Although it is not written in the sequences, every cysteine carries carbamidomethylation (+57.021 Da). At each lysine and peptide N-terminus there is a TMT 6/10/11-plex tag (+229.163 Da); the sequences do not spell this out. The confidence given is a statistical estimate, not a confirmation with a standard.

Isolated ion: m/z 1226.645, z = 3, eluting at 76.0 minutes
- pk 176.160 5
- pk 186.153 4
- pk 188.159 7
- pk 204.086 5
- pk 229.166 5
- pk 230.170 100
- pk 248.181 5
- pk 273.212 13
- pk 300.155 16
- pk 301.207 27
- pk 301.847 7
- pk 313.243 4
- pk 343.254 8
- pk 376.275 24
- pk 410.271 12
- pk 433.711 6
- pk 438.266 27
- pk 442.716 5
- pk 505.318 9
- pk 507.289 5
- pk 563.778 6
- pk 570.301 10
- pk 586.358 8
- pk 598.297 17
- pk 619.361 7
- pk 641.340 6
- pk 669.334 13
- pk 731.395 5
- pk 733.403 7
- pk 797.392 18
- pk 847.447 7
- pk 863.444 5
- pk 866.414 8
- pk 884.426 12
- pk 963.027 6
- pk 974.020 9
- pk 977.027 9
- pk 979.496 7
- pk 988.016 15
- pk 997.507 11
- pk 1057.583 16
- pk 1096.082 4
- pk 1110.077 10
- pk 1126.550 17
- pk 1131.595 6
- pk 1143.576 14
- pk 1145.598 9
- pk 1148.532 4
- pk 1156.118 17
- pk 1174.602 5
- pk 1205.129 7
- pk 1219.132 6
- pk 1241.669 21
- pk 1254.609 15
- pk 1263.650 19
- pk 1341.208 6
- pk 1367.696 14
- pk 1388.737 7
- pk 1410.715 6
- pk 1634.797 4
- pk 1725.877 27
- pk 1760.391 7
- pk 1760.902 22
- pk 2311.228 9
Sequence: none found

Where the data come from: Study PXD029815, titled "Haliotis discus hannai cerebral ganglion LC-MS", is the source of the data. Derived from Haliotis discus hannai. Conditions of this sample: run type: fraction series; material: cerebral ganglion; time of day: 00:00 (group D) and 12:00 (group L) mixed in TMT set. The proteins underwent trypsin digestion. Which instrument and fragmentation? LTQ FT and HCD.